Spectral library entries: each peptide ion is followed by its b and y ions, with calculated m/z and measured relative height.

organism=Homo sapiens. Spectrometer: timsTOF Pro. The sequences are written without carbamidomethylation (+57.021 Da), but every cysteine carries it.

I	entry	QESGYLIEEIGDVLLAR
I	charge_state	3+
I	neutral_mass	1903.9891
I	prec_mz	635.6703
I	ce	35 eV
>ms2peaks
(246.156,94) = y2
(359.240,64) = y3
(402.162,90) = b4
(472.324,66) = y4
(565.225,61) = b5
(571.393,100) = y5
(678.309,70) = b6
(686.420,80) = y6
(743.441,57) = y7
(791.393,90) = b7
(856.525,35) = y8
(920.436,54) = b8
(985.568,91) = y9
(1049.479,49) = b9
(1114.610,25) = y10
//

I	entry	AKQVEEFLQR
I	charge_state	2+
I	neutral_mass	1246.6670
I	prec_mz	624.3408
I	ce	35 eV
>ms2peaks
(416.262,91) = y3
(692.373,51) = y5
(821.415,100) = y6
(920.484,20) = y7
(1048.542,65) = y8
//

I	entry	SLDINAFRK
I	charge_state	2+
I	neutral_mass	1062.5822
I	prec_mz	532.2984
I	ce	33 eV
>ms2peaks
(316.150,28) = b3
(429.234,19) = b4
(450.282,47) = y3
(521.319,33) = y4
(635.362,93) = y5
(748.446,50) = y6
(863.473,100) = y7
(976.557,17) = y8
//

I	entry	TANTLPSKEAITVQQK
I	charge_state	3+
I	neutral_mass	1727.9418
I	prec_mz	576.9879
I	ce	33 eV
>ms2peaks
(388.183,73) = b4
(502.298,31) = y4
(522.806,61) = y9(2+)
(603.346,31) = y5
(614.848,100) = y11(2+)
(671.390,60) = y12(2+)
(716.430,21) = y6
(778.936,39) = y14(2+)
(787.467,18) = y7
(916.510,26) = y8
(1013.526,12) = b10
(1126.610,51) = b11
(1131.637,30) = y10
(1228.690,20) = y11
//

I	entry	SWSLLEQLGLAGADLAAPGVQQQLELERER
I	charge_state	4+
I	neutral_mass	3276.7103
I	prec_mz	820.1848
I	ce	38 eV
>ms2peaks
(361.151,66) = b3
(474.235,33) = b4
(587.319,33) = b5
(664.849,52) = y10(2+)
(791.421,64) = y13(2+)
(826.939,61) = y14(2+)
(862.458,100) = y15(2+)
(919.000,46) = y16(2+)
(957.504,39) = b8
(976.513,54) = y17(2+)
(1012.032,46) = y18(2+)
(1014.525,40) = b9
(1040.543,43) = y19(2+)
(1076.061,32) = y20(2+)
(1127.609,34) = b10
(1161.114,27) = y22(2+)
(1198.647,26) = b11
//

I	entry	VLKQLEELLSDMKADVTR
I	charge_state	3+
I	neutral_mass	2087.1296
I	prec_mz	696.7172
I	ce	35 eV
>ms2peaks
(345.201,72) = y6(2+)
(356.224,61) = b6(2+)
(375.235,59) = y3
(420.745,98) = b7(2+)
(468.234,50) = y8(2+)
(469.313,81) = b4
(477.287,77) = b8(2+)
(490.262,54) = y4
(511.750,45) = y9(2+)
(561.299,84) = y5
(568.292,66) = y10(2+)
(582.397,59) = b5
(624.834,100) = y11(2+)
(634.858,74) = b11(2+)
(711.440,64) = b6
(753.877,85) = y13(2+)
(810.419,76) = y14(2+)
(820.435,68) = y7
(840.483,47) = b7
(874.448,46) = y15(2+)
(935.461,36) = y8
(938.496,63) = y16(2+)
(953.567,57) = b8
(1022.494,25) = y9
(1135.578,22) = y10
(1248.662,26) = y11
//

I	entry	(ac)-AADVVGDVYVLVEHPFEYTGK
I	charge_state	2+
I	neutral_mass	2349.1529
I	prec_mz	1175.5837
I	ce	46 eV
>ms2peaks
(399.187,100) = b4
(468.245,74) = y4
(498.256,50) = b5
(769.373,46) = b8
(841.409,67) = y7
(932.436,35) = b9
(1031.504,53) = b10
(1206.579,47) = y10
(1243.657,53) = b12
(1418.731,17) = y12
//

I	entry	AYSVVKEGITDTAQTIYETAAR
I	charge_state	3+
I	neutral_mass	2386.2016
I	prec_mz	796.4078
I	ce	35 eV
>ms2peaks
(418.241,52) = y4
(421.208,72) = b4
(520.277,8) = b5
(547.283,51) = y5
(582.301,69) = b11(2+)
(668.343,89) = b13(2+)
(670.328,78) = y12(2+)
(710.347,100) = y6
(732.372,94) = b14(2+)
(782.896,40) = b15(2+)
(823.431,39) = y7
(920.970,64) = b17(2+)
(924.479,56) = y8
(947.520,37) = b9
(1033.542,63) = y19(2+)
(1052.537,64) = y9
(1123.574,35) = y10
(1163.594,72) = b11
(1224.622,7) = y11
(1335.679,57) = b13
//

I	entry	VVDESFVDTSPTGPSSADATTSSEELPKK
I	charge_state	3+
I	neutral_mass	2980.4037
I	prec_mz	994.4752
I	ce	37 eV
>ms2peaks
(443.214,17) = b4
(614.387,54) = y5
(776.383,37) = b7
(824.407,100) = y16(2+)
(951.968,56) = y19(2+)
(992.457,52) = b9
(995.484,75) = y20(2+)
(1046.008,62) = y21(2+)
(1079.489,18) = b10
(1103.521,46) = y22(2+)
(1153.056,43) = y23(2+)
(1226.590,48) = y24(2+)
(1270.106,51) = y25(2+)
(1334.627,44) = y26(2+)
//

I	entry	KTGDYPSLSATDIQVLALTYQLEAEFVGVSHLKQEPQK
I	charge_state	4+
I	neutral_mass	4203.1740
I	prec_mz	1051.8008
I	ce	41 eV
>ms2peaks
(372.224,62) = y3
(475.235,86) = b9(2+)
(561.277,87) = b11(2+)
(565.262,45) = b5
(618.791,67) = b12(2+)
(675.333,72) = b13(2+)
(739.362,71) = b14(2+)
(788.896,87) = b15(2+)
(845.438,36) = b16(2+)
(862.430,43) = b8
(880.957,92) = b17(2+)
(937.499,81) = b18(2+)
(949.463,29) = b9
(988.023,75) = b19(2+)
(1034.047,100) = y18(2+)
(1115.579,71) = y19(2+)
(1121.547,17) = b11
(1166.103,49) = y20(2+)
(1222.645,70) = y21(2+)
(1236.574,45) = b12
(1258.163,39) = y22(2+)
(1314.705,58) = y23(2+)
//

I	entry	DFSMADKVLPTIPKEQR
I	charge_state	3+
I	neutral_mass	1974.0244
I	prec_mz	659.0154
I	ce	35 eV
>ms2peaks
(303.178,29) = y2
(329.188,52) = y5(2+)
(350.135,23) = b3
(432.220,46) = y3
(484.780,18) = y8(2+)
(504.247,48) = b9(2+)
(541.322,54) = y9(2+)
(552.212,6) = b5
(560.315,44) = y4
(654.904,25) = y11(2+)
(657.368,100) = y5
(659.839,43) = b12(2+)
(667.239,21) = b6
(712.417,40) = y12(2+)
(770.452,26) = y6
(795.334,23) = b7
(856.972,33) = y15(2+)
(871.500,16) = y7
(894.403,18) = b8
(968.552,29) = y8
(1007.487,37) = b9
(1081.636,18) = y9
(1205.587,33) = b11
//

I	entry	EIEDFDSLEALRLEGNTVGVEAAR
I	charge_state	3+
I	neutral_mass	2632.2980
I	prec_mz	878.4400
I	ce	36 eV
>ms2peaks
(372.177,20) = b3
(446.236,16) = y4
(487.203,29) = b4
(487.257,56) = y10(2+)
(545.304,44) = y5
(602.326,27) = y6
(634.272,20) = b5
(701.394,29) = y7
(709.844,36) = b12(2+)
(778.431,20) = y15(2+)
(842.952,40) = y16(2+)
(899.495,28) = y17(2+)
(916.485,21) = y9
(943.010,18) = y18(2+)
(949.415,32) = b8
(973.506,5) = y10
(1000.524,100) = y19(2+)
(1074.058,23) = y20(2+)
(1131.572,53) = y21(2+)
(1196.093,34) = y22(2+)
//

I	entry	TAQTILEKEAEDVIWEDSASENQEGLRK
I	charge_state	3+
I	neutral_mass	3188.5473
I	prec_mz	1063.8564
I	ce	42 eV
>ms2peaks
(628.366,55) = b6
(730.421,61) = y6
(844.464,33) = y7
(881.424,75) = y15(2+)
(973.506,100) = y8
(1065.516,57) = b19(2+)
(1131.575,69) = y10
(1214.626,87) = b11
(1217.080,77) = y21(2+)
(1333.634,30) = y12
(1338.143,74) = y23(2+)
(1359.125,8) = b24(2+)
(1541.806,9) = b14
//

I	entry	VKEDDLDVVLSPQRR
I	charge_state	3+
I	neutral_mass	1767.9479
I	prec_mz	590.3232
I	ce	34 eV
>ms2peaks
(408.193,8) = b7(2+)
(428.262,44) = y7(2+)
(477.796,39) = y8(2+)
(591.851,55) = y10(2+)
(643.363,18) = y5
(649.365,30) = y11(2+)
(706.878,35) = y12(2+)
(771.400,100) = y13(2+)
(815.378,38) = b7
(835.447,39) = y14(2+)
//